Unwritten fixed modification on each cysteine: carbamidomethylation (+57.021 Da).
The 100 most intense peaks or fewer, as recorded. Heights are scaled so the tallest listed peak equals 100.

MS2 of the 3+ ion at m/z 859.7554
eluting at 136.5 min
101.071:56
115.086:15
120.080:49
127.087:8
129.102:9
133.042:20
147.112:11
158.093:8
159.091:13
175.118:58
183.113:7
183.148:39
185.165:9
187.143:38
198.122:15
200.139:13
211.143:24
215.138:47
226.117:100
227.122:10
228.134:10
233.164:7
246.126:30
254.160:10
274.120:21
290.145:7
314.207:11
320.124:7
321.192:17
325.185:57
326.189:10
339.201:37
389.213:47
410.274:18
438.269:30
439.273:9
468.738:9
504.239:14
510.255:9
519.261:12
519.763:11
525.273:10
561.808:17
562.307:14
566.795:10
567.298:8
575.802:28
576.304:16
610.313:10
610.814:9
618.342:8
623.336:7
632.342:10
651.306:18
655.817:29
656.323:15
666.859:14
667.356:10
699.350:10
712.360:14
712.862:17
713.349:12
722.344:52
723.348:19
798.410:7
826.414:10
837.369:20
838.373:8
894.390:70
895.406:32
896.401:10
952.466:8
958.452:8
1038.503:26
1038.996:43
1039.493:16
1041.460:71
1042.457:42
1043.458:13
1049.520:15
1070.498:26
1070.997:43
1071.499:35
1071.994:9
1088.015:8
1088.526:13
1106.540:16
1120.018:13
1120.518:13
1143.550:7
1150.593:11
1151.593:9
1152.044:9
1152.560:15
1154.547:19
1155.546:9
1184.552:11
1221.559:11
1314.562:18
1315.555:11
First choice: LPQVPRPNM(ox)TICIFGDAFDVDR (prob. 0.99)
Chemical formula: C113H177N31O34S2
Precursor mass error: -2.8 ppm
Cleavages seen: 15 of 21
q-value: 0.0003
Protein match: Ribosomal protein (DASC09_042810, A0AAV5QQF4)
Precursor neutral mass: 2576.244 Da
Order taken from the database: L1-P2, P5-T10
Marked peaks: imm. Q (101.071) | imm. F (120.080) | imm. C(cam) (133.042) | y1-NH3 (158.093) | y1 (175.118) | a2 (183.148) | internal-TI-CO (187.143) | internal-PQ-CO (198.122) | internal-QV-CO (200.139) | b2 (211.143) | internal-TI (215.138) | internal-PQ (226.117) | internal-PQ iso1 (227.122) | internal-QV (228.134) | internal-IC-CO (246.126) | internal-PR (254.160) | internal-IC (274.120) | y2 (290.145) | internal-FGD (320.124) | b3-H2O (321.192) | internal-PQV (325.185) | internal-PQV iso1 (326.189) | b3 (339.201) | y3 (389.213) | a4 (410.274) | b4 (438.269) | b4 iso1 (439.273) | y4 (504.239) | b10-H2O^2 (566.795) | b10-H2O^2 iso1 (567.298) | b10^2 (575.802) | b10^2 iso1 (576.304) | b11-H2O^2 (623.336) | b11^2 (632.342) | y5 (651.306) | b12^2 (712.360) | b12^2 iso1 (712.862) | y6 (722.344) | y6 iso1 (723.348) | y7 (837.369) | y7 iso1 (838.373) | y8 (894.390) | y18-CH4SO^2 (1038.503) | y18-CH4SO^2 iso1 (1038.996) | y18-CH4SO^2 iso2 (1039.493) | y9 (1041.460) | y9 iso1 (1042.457) | y9 iso2 (1043.458) | y18^2 (1070.498) | y18^2 iso1 (1070.997) | y18^2 iso2 (1071.499) | y18^2 iso3 (1071.994) | b10 (1150.593) | b10 iso1 (1151.593) | y10 (1154.547) | y10 iso1 (1155.546) | y11 (1314.562) | y11 iso1 (1315.555)

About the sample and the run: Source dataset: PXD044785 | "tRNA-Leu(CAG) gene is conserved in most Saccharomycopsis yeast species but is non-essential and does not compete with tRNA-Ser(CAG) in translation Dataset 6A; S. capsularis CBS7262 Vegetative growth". Source species: Saccharomycopsis capsularis. Cleavage enzyme: trypsin. Instrument used: Q Exactive. Fragmentation used: HCD.